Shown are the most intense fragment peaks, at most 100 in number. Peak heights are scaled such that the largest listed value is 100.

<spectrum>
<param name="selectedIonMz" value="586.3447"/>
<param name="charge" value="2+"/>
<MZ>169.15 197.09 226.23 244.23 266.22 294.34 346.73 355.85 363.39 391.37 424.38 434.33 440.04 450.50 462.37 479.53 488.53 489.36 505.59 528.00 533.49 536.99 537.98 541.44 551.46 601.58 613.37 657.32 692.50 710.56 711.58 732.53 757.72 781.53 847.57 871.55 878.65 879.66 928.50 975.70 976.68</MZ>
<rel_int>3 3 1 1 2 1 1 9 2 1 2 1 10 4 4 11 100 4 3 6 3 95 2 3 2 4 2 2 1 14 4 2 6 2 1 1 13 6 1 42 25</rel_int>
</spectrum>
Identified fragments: y9++ (488.53) | y10++ (536.99) | y9+ (975.70) | y9+ isotope (976.68) | y6+ (710.56) | y8+ (878.65) | y9-H2O++ (479.53) | y8++ (440.04) | y6++ (355.85) | y8+ isotope (879.66) | y10-H2O++ (528.00) | y6+ isotope (711.58) | b5+ (462.37) | b2+ (197.09) | a2+ (169.15) | b6-H2O+ (541.44) | y5+ (613.37) | a4+ (363.39) | y2+ (244.23) | y6-H2O+ (692.50) | b4+ (391.37) | y2-H2O+ (226.23)
Interpretation: VPPPAPPSK[Carbamidomethyl]PK
Assignment confidence: 70%

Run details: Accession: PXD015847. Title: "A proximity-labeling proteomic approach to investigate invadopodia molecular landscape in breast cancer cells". This one is from Homo sapiens. Peptides were produced with trypsin as the protease. Analysis was carried out on LTQ Orbitrap Velos. Fragment m/z values are accurate only to about 0.5.